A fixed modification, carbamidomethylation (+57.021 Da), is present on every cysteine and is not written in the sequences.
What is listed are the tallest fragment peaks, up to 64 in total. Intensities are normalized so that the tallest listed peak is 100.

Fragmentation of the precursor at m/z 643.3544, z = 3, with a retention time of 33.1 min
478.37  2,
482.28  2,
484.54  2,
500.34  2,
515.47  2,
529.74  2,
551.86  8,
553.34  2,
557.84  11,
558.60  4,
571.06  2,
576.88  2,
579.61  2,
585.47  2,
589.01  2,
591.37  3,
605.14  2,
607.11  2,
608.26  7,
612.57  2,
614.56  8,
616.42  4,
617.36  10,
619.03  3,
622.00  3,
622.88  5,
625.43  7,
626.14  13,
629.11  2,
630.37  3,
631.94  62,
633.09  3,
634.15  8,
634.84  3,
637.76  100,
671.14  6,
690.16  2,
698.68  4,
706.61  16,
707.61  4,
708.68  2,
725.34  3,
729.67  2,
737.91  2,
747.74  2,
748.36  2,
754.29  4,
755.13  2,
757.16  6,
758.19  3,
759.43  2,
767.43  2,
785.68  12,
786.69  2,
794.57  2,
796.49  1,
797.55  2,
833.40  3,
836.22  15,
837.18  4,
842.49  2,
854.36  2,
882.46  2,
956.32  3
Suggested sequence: QETGTALIFISHDLGVVK [very high, 99%]
Molecular formula: C87H142N22O27; Intensity explained: 39%; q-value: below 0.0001; From protein: ABC transporter ATP-binding protein (B2M23_19510, A0AAC9QXL5); Location: 203-220; Order not fixed by the main ion series: Q1-E2, G4-T5, A6-S11, L14-K18
Marked peaks:
478.37  2 = unassigned,
482.28  2 = unassigned,
484.54  2 = unassigned,
500.34  2 = unassigned,
515.47  2 = y5,
529.74  2 = unassigned,
551.86  8 = unassigned,
553.34  2 = unassigned,
557.84  11 = y10(2+) or y16(3+),
558.60  4 = unassigned,
571.06  2 = unassigned,
576.88  2 = unassigned,
579.61  2 = unassigned,
585.47  2 = unassigned,
589.01  2 = unassigned,
591.37  3 = unassigned,
605.14  2 = unassigned,
607.11  2 = unassigned,
608.26  7 = unassigned,
612.57  2 = unassigned,
614.56  8 = unassigned,
616.42  4 = unassigned,
617.36  10 = unassigned,
619.03  3 = unassigned,
622.00  3 = unassigned,
622.88  5 = unassigned,
625.43  7 = unassigned,
626.14  13 = unassigned,
629.11  2 = unassigned,
630.37  3 = y6,
631.94  62 = unassigned,
633.09  3 = unassigned,
634.15  8 = unassigned,
634.84  3 = unassigned,
637.76  100 = p-H2O(3+),
671.14  6 = unassigned,
690.16  2 = unassigned,
698.68  4 = unassigned,
706.61  16 = y13(2+),
707.61  4 = unassigned,
708.68  2 = unassigned,
725.34  3 = unassigned,
729.67  2 = unassigned,
737.91  2 = unassigned,
747.74  2 = unassigned,
748.36  2 = unassigned,
754.29  4 = unassigned,
755.13  2 = unassigned,
757.16  6 = unassigned,
758.19  3 = unassigned,
759.43  2 = unassigned,
767.43  2 = y7,
785.68  12 = y15(2+),
786.69  2 = unassigned,
794.57  2 = unassigned,
796.49  1 = unassigned,
797.55  2 = unassigned,
833.40  3 = unassigned,
836.22  15 = y16(2+),
837.18  4 = unassigned,
842.49  2 = unassigned,
854.36  2 = unassigned,
882.46  2 = unassigned,
956.32  3 = unassigned

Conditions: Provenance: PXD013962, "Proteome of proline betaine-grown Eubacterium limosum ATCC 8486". The sample material stems from Eubacterium limosum. The sample: strain: ATCC 8486; material: cells; medium: defined medium with 50 mM proline betaine; treatment: growth substrate proline betaine. The proteins underwent trypsin digestion. Mass spectrometer used: Orbitrap Fusion. Fragment m/z values are accurate only to about 0.5.